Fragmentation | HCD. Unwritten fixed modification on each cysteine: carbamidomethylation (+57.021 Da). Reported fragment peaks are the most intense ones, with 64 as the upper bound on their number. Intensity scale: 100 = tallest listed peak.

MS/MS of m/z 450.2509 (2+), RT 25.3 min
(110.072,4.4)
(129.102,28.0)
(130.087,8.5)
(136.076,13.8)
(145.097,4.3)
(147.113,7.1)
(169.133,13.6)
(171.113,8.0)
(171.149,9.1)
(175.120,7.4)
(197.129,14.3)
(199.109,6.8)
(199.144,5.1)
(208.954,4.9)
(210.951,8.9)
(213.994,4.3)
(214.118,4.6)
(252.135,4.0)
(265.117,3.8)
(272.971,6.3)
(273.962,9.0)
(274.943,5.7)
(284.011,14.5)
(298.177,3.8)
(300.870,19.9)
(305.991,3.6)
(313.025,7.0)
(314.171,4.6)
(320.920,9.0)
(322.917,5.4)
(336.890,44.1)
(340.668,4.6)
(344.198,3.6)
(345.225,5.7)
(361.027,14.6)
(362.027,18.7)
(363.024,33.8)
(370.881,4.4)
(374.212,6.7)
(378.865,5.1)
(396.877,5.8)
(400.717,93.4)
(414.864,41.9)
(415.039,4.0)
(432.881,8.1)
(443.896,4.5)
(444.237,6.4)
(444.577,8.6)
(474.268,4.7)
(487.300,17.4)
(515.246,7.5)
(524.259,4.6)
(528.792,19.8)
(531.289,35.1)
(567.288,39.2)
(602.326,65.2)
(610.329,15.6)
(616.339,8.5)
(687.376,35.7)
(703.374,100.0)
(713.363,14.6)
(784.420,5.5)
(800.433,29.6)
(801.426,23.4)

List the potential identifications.
VPTAGEAVR
Confidence in the match: 0.99

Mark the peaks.
m/z 175.120: y1
m/z 345.225: y3
m/z 474.268: y4
m/z 531.289: y5
m/z 602.326: y6
m/z 703.374: y7
m/z 800.433: y8
m/z 400.717: y8(2+)
m/z 197.129: b2
m/z 298.177: b3
m/z 169.133: a2

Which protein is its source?
Tigger transposable element-derived protein 5 (TIGD5, Q53EQ6), residues 585 to 593.

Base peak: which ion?
The ion observed at m/z 703.374 is y7. It represents the last 7 residues (TAGEAVR), charge 1+.

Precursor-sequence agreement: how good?
The calculated m/z is 450.2509, so the error is 0.0 ppm.